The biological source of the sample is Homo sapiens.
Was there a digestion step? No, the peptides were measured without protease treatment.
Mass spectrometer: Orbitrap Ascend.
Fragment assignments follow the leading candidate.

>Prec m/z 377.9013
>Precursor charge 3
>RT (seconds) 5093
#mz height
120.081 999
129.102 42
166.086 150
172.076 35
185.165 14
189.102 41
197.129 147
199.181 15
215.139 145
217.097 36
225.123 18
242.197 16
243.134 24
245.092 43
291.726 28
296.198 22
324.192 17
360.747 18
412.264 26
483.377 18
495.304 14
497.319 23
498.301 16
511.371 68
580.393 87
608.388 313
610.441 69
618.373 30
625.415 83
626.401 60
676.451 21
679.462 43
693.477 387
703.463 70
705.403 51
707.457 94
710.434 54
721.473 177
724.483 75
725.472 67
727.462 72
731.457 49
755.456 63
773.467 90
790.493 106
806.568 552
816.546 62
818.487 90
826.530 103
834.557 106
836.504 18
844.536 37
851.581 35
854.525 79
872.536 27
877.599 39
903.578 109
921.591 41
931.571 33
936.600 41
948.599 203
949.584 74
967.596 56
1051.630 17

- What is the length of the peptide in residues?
  It has 9 residues.

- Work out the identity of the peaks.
  y1 +F 166.086, y6 790.493, b2 +EL 243.134, b5 +VKR 626.401, y6-NH3 773.467, y7-NH3 872.536, b2-H2O 225.123, b3-H2O 324.192, b5-H2O 608.388, b6-H2O 721.473, b7-H2O 834.557, b8-H2O 948.599, b8-NH3 949.584, a2 215.139, internal-RILN 497.319, internal-KRIL 511.371, F immonium 120.081

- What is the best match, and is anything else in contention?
  ELVKRILNF, 99%

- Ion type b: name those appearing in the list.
  b2 and b5.